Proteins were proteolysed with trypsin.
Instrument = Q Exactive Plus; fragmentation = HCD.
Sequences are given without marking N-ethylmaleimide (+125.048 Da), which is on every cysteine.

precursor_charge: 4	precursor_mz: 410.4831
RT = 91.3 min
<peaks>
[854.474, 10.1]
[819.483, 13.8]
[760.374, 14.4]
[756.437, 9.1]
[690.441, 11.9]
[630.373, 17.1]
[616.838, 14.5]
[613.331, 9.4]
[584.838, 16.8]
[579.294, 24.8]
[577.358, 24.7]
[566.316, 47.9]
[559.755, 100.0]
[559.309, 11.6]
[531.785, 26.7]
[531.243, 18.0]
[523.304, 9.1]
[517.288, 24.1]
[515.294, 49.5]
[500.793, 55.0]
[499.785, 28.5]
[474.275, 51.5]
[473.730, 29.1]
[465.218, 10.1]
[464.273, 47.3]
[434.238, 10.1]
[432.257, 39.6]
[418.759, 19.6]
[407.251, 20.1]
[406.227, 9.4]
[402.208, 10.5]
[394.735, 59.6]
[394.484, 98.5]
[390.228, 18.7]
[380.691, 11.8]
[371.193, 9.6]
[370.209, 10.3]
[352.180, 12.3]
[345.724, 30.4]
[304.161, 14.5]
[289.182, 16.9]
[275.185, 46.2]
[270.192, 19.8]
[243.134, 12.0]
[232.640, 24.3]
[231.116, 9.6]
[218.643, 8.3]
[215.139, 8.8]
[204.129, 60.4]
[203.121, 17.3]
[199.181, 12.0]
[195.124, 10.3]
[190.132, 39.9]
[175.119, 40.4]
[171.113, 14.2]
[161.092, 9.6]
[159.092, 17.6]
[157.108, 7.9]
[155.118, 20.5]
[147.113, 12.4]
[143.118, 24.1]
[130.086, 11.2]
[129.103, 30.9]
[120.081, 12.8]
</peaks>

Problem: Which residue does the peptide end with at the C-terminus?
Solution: It is arginine (R).

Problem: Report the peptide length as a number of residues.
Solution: 13 amino acid residues.

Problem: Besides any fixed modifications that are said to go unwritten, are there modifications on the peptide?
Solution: Yes, the peptide is modified: oxidation on M10.

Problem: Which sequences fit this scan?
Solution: RIHGILEQIM[+15.9949]KER, probability 99%

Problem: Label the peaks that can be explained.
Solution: y1 at 175.119 | y2 at 304.161 | y3 at 432.257 | y4 at 579.294 | y8++ at 531.785 | y10++ at 616.838 | b2 at 270.192 | b3 at 407.251 | b3++ at 204.129 | b4 at 464.273 | b4++ at 232.640 | b5 at 577.358 | b5++ at 289.182 | b6 at 690.441 | b6++ at 345.724 | b7 at 819.483 | b8++ at 474.275 | y1-H2O at 157.108 | y4-CH4SO at 515.294 | y6-CH4SO at 756.437 | y6-NH3++ at 402.208 | y8-CH4SO++ at 499.785 | y10-CH4SO++ at 584.838 | b3-NH3 at 390.228 | b3-H2O++ at 195.124 | precursor-CH4SO++++ at 394.484 | precursor-NH3++++ at 406.227 | int(LEQ) at 371.193 | precursor-CH4SO++++ isotope at 394.735

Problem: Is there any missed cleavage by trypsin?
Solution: n = 2; after R1 and K11.